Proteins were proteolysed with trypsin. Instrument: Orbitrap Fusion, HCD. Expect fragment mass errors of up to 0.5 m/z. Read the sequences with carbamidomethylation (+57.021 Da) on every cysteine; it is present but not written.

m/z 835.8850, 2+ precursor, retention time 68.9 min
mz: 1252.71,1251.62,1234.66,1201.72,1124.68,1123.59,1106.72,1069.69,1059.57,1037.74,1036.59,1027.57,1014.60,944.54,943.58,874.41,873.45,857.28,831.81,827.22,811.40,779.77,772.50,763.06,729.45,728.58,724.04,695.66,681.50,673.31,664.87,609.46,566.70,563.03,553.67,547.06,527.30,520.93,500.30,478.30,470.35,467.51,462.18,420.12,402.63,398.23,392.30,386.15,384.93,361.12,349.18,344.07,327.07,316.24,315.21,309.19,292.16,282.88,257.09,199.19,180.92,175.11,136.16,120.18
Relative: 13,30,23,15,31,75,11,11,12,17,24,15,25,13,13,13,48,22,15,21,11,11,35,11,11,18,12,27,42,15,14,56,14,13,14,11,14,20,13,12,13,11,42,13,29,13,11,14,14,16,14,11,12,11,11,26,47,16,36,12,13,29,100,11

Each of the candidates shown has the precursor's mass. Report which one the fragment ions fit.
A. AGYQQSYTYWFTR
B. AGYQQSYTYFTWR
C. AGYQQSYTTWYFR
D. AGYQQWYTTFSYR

Candidate B, AGYQQSYTYFTWR.

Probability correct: 0.99
What each peak is: 175.11 = y1, 361.12 = y2, 462.18 = y3, 609.46 = y4, 772.50 = y5, 873.45 = y6, 1036.59 = y7, 1123.59 = y8, 1251.62 = y9, 292.16 = b3, 420.12 = b4, 1234.66 = y9-NH3, 681.50 = y10-H2O 2+, 392.30 = a4, 827.22 = precursor-H2O 2+, 120.18 = imm F, 136.16 = imm Y, 874.41 = y6 isotope, 1037.74 = y7 isotope, 1124.68 = y8 isotope, 1252.71 = y9 isotope